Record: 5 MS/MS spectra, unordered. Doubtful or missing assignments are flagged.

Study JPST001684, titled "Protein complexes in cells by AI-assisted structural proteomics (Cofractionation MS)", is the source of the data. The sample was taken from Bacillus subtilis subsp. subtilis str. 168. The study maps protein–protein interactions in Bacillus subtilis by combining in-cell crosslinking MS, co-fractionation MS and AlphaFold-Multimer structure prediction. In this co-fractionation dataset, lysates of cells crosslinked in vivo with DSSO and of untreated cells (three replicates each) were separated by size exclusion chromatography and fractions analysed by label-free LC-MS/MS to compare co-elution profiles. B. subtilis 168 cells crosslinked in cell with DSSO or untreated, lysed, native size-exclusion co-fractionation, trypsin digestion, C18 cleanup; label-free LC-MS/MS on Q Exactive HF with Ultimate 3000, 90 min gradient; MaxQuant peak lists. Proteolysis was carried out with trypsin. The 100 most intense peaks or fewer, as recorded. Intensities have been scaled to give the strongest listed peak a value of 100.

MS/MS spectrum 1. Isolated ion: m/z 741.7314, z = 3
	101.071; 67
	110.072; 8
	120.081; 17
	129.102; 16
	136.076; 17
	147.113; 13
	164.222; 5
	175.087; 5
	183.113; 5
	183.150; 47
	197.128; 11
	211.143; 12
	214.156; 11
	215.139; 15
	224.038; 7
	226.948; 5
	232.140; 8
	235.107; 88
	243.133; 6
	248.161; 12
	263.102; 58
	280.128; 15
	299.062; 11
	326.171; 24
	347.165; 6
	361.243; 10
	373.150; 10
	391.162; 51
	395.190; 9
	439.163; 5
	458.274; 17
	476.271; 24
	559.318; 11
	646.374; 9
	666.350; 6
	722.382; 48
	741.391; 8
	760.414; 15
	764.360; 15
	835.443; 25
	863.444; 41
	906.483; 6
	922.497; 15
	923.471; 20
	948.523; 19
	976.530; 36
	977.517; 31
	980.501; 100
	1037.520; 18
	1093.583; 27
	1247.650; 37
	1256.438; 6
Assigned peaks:
m/z 458.274: y4
m/z 559.318: y5
m/z 722.382: y6
m/z 922.497: y8
m/z 1037.520: y9
m/z 1247.650: y11
m/z 764.360: b7
m/z 863.444: b8
m/z 976.530: b9
m/z 923.471: b17-NH3(2+)
m/z 835.443: a8
m/z 948.523: a9
m/z 326.171: int PID
m/z 101.071: Q immonium
m/z 136.076: Y immonium
Match: RD[Dehydrated]DQPIGVIPIDSIYTPVSR (very weak); alternatively RDD[Dehydrated]QPIGVIPIDSIYTPVSR (very weak)
Localization is not certain.

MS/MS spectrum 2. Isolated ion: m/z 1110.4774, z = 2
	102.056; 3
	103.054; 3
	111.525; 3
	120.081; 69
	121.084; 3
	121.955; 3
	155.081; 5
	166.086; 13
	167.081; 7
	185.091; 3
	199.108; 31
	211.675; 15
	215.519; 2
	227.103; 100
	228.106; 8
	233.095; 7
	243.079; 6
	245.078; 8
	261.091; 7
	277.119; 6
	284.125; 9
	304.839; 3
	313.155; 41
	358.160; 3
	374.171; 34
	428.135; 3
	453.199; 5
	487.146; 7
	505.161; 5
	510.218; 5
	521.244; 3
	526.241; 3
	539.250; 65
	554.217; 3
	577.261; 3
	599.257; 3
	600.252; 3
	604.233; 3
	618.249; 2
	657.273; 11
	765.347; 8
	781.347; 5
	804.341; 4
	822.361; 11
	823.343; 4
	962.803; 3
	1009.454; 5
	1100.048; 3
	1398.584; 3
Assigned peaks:
m/z 166.086: y1
m/z 313.155: y2
m/z 539.250: y4
m/z 765.347: y6
m/z 822.361: y7
m/z 261.091: b2
m/z 505.161: b4
m/z 618.249: b5
m/z 1398.584: b12
m/z 521.244: y4-H2O
m/z 243.079: b2-H2O
m/z 487.146: b4-H2O
m/z 102.056: a1
m/z 233.095: a2
m/z 155.081: int GP
m/z 199.108: int PE-CO
m/z 227.103: int PE
m/z 245.078: int ED
m/z 277.119: int EF
m/z 284.125: int GPE
m/z 358.160: int EDL
m/z 374.171: int PEF
m/z 453.199: int PEPE
m/z 120.081: F immonium
m/z 121.084: F immonium isotope
m/z 228.106: int PE isotope
Match: EMEDLGFSDFNLGPEPEFF (strong)
Modified residues: none
Calculated mass: 2218.9405 Da
Protein's organism: Bacillus subtilis
Residues whose order the peaks leave open: E1-M2, E3-D4, G6-L12, P14-E15, P16-E17

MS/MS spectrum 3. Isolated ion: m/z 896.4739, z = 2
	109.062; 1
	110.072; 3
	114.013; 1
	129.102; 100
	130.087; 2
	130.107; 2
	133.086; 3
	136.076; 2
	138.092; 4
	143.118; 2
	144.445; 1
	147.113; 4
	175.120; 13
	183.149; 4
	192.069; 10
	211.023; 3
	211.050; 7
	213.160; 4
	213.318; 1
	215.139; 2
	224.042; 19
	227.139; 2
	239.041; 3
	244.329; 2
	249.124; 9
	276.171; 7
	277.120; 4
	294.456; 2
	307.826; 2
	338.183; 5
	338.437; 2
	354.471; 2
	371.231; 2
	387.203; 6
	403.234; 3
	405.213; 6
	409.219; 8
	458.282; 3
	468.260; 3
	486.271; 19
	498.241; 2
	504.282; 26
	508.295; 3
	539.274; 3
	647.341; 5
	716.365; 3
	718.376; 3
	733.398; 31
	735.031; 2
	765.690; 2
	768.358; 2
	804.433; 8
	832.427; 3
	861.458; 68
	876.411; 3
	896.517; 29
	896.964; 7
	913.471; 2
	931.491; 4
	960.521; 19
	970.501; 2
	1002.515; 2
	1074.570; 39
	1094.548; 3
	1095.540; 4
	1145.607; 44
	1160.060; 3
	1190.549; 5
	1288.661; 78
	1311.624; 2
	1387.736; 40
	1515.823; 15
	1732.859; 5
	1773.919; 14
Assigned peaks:
m/z 175.120: y1
m/z 338.183: y2
m/z 409.219: y3
m/z 508.295: y4
m/z 733.398: y6
m/z 804.433: y7
m/z 861.458: y8
m/z 960.521: y9
m/z 1074.570: y10
m/z 1145.607: y11
m/z 1288.661: y12
m/z 1387.736: y13
m/z 1515.823: y14
m/z 277.120: b2
m/z 405.213: b3
m/z 504.282: b4
m/z 647.341: b5
m/z 718.376: b6
m/z 832.427: b7
m/z 931.491: b8
m/z 716.365: y6-NH3
m/z 387.203: b3-H2O
m/z 486.271: b4-H2O
m/z 913.471: b8-H2O
m/z 970.501: b9-H2O
m/z 249.124: a2
m/z 276.171: int FK
m/z 371.231: int KVE[Methyl]
m/z 136.076: Y immonium
Match: EFKVE[Methyl]ANVGAPQVAYR (strong)
Modified residues: methylation on E5
Calculated mass: 1790.9315 Da
Protein's organism: Bacillus subtilis
Residues whose order the peaks leave open: E1-F2, P11-Q12

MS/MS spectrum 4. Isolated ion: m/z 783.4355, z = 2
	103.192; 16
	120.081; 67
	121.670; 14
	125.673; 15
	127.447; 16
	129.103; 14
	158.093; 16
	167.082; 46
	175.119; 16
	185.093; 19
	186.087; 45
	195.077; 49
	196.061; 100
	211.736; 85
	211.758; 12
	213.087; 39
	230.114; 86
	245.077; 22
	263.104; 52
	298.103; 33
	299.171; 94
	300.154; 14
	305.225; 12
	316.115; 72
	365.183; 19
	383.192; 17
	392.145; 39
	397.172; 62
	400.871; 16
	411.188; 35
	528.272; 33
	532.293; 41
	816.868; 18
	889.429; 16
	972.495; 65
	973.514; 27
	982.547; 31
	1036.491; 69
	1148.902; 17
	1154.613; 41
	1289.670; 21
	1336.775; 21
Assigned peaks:
m/z 230.114: y2
m/z 982.547: y9
m/z 1154.613: y11
m/z 186.087: b2
m/z 299.171: b3
m/z 1336.775: b13
m/z 213.087: y2-NH3
m/z 158.093: a2
Match: NAIIATGSRPIELPN (moderate)

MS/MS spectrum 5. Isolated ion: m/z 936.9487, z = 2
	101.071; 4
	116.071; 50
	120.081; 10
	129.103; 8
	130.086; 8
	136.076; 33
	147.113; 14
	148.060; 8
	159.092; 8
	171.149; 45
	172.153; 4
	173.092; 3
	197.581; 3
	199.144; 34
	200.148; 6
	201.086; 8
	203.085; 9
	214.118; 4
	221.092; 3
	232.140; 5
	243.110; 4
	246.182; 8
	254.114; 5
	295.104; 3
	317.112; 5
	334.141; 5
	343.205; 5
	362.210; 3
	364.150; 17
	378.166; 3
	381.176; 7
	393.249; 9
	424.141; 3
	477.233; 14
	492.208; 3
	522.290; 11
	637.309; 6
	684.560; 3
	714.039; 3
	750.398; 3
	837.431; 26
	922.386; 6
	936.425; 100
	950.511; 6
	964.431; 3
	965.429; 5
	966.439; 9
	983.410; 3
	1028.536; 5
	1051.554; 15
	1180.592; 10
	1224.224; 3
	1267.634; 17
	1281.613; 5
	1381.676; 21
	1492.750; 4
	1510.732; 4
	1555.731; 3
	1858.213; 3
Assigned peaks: none made
Match: no reliable match